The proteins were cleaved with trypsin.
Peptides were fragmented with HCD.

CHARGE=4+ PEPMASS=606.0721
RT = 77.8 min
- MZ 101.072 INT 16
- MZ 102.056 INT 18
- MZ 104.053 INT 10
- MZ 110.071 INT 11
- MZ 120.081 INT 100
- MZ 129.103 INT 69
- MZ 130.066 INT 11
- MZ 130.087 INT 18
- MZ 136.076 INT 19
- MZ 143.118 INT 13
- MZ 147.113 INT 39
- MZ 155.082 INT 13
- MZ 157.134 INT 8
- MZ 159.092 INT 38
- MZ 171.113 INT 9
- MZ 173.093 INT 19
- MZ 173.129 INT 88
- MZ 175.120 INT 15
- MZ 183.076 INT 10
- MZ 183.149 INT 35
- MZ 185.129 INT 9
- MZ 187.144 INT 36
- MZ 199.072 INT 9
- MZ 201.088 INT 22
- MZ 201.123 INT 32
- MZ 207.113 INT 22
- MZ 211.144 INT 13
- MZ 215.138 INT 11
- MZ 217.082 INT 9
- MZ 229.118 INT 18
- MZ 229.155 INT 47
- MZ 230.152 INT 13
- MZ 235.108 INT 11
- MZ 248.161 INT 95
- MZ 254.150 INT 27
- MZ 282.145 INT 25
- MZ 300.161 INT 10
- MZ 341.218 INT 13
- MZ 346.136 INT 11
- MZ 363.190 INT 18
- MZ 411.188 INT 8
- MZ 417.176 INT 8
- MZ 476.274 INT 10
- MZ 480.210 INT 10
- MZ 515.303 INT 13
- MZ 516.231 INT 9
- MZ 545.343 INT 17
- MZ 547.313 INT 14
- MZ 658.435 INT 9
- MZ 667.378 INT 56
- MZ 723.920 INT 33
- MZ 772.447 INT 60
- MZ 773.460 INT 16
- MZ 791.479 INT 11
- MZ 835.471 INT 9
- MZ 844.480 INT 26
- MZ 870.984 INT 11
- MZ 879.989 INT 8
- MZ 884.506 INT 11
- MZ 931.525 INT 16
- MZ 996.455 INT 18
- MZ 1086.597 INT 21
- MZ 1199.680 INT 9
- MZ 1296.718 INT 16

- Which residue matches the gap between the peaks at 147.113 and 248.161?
  A difference of 101.048 is observed; it matches threonine (T), residue mass 101.048.

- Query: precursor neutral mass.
  From (m/z − 1.00728) × 4 we get 2420.259 Da.

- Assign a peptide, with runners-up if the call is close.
  - EAVESFAGSPLSYRPVAIALDTK (confidence 99%)

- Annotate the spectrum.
  147.113	y1
248.161	y2
363.190	y3
476.274	y4
547.313	y5
667.378	y12²⁺
723.920	y13²⁺
772.447	y14²⁺
515.303	y14³⁺
844.480	y16²⁺
879.989	y17²⁺
201.088	b2
300.161	b3
516.231	b5
129.103	y1-H2O
130.087	y1-NH3
230.152	y2-H2O
835.471	y16-H2O²⁺
870.984	y17-H2O²⁺
183.076	b2-H2O
282.145	b3-H2O
411.188	b4-H2O
102.056	a1
173.093	a2
143.118	internal-AV-CO
157.134	internal-AI-CO
171.113	internal-AV
173.129	internal-LS-CO
183.149	internal-PL-CO
185.129	internal-AI
199.072	internal-ES-H2O
201.123	internal-LS
207.113	internal-SF-CO
211.144	internal-PL
217.082	internal-ES
229.118	internal-VE
235.108	internal-SF
120.081	Imm-F
136.076	Imm-Y

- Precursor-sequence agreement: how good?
  Calc. m/z 606.0720, error +0.2 ppm.

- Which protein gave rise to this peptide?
  Pyruvate kinase PKLR (PKLR, P30613), residues 136 to 158.